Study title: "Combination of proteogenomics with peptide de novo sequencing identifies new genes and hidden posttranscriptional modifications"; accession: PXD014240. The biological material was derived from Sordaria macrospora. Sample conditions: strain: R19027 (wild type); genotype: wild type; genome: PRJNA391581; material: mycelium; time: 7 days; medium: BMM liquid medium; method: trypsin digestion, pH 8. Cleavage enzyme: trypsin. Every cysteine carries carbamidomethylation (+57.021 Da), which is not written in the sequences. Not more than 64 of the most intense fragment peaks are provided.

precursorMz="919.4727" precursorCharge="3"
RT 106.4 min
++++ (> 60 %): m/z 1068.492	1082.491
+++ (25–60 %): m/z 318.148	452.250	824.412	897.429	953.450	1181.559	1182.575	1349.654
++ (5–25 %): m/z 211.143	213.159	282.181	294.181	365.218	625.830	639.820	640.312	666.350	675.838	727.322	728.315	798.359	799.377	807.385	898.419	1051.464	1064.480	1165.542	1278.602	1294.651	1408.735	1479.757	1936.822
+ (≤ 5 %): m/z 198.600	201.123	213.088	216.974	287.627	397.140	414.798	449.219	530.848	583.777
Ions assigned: 294.181 (y2 +FK); 365.218 (y3 +A); 452.250 (y4 +S); 666.350 (y6 +DV); 824.412 (y8 +GT); 953.450 (y9 +E); 1082.491 (y10 +E); 1181.559 (y11 +V); 1294.651 (y12 +L); 727.322 (b7); 798.359 (b8 +A); 897.429 (b9 +V); 449.219 (b9^2+); 1068.492 (b11 +GN); 1165.542 (b12 +P); 639.820 (b13^2+ +I); 1349.654 (b14 +A); 807.385 (y8-NH3); 1064.480 (y10-H2O); 1051.464 (b11-NH3); 211.143 (internal PI); 213.159 (internal LV); 282.181 (internal PIA)
Shortlist:
* [-18.0106]-ESGEKDVAVGNPIAILVEEGTDVSAFK	0.55